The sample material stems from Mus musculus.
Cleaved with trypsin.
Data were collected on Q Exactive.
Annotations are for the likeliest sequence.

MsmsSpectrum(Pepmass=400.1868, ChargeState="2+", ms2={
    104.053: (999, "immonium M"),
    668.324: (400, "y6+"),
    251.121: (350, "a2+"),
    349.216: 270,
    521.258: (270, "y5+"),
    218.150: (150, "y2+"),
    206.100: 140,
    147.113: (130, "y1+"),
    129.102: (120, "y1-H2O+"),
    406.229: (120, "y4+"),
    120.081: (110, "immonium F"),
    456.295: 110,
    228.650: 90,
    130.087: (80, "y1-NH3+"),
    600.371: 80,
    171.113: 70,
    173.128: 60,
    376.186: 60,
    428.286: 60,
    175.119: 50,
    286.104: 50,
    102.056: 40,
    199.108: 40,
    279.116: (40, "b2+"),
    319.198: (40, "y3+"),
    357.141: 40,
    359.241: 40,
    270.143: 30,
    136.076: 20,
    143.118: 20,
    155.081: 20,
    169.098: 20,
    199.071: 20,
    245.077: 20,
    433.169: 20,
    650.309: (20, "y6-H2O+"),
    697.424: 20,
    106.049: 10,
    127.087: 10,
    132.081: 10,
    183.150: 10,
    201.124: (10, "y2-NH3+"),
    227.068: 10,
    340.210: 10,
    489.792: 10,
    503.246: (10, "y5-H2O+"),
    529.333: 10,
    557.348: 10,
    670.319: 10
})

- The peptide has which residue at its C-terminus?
  K = lysine.

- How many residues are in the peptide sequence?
  7 residues long.

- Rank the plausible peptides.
  MFDSTAK (prob. 99%)